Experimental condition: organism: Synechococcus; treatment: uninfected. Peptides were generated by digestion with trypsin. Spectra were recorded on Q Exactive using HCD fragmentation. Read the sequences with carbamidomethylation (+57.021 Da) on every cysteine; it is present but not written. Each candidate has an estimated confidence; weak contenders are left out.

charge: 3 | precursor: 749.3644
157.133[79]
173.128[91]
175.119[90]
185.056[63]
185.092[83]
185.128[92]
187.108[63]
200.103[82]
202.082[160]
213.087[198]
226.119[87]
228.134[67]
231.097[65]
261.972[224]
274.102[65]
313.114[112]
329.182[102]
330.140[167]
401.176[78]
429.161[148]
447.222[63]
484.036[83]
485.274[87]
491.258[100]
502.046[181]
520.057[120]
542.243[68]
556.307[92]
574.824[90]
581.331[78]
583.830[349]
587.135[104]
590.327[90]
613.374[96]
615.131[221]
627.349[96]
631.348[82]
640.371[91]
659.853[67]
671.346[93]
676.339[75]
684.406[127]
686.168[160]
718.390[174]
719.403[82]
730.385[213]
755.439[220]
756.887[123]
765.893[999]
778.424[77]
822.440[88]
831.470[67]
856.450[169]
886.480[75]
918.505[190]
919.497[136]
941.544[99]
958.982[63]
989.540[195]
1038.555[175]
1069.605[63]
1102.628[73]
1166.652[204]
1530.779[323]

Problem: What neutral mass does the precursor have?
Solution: With 1.00728 as the proton mass, (m/z − 1.00728) × 3 = 2245.071 Da.

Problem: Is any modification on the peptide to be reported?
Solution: No modification to report.

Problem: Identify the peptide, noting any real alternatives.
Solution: SNQADSIPDTDLASIHSSLFK
ID confidence: very likely, 90%
Runners-up: nothing close

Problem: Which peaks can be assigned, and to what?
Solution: 185.056 = b2-NH3+, 202.082 = b2+, 274.102 = int(ADS), 313.114 = b3-NH3+, 330.140 = b3+, 401.176 = b4+, 429.161 = int(PDTD), 542.243 = int(PDTDL), 581.331 = y5+, 659.853 = y12++, 718.390 = y6+, 756.887 = y14-H2O++, 765.893 = y14++, 822.440 = y15++, 831.470 = y7+, 918.505 = y8+, 958.982 = y18++, 989.540 = y9+, 1102.628 = y10+, 1530.779 = y14+